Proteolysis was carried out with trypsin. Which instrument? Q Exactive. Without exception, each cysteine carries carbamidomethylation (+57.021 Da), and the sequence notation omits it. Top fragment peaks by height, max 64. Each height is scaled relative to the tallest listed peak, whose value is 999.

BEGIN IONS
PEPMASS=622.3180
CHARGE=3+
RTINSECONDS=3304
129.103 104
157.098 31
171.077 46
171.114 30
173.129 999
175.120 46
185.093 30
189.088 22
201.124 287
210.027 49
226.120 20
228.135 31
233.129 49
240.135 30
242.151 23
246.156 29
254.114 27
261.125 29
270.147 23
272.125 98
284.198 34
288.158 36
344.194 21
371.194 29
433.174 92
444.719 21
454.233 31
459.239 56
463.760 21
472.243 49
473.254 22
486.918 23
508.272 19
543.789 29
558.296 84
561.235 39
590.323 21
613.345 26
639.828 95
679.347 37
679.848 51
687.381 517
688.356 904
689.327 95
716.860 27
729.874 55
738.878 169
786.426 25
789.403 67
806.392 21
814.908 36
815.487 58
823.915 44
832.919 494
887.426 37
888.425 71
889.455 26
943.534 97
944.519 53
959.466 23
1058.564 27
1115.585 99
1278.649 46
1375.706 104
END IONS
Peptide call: TVSTTPYGDQKPGTSGLR - 0.99
PTMs: none | Bond coverage: 11 of 17 | Observed mass: 1863.932 Da
Explained peaks: {"internal ST-H2O": 171.08, "internal GL": 171.11, "a(2)": 173.13, "y(1)": 175.12, "internal ST": 189.09, "b(2)": 201.12, "internal PY-CO": 233.13, "internal PY": 261.13, "b(3)-H2O": 270.15, "b(3)": 288.16, "y(7)++": 344.19, "b(4)-H2O": 371.19, "internal PYGD": 433.17, "y(9)-NH3++": 463.76, "b(5)-H2O": 472.24, "y(11)++": 558.30, "internal PYGDQ": 561.24, "y(6)": 590.32, "y(12)++": 639.83, "y(13)-H2O++": 679.35, "y(13)-NH3++": 679.85, "y(7)": 687.38, "y(13)++": 688.36, "internal PYGDQK": 689.33, "y(14)-H2O++": 729.87, "y(14)++": 738.88, "y(15)++": 789.40, "y(16)-H2O++": 823.92, "y(16)++": 832.92, "y(9)": 943.53, "y(10)": 1058.56, "y(11)": 1115.59, "y(12)": 1278.65, "y(13)": 1375.71}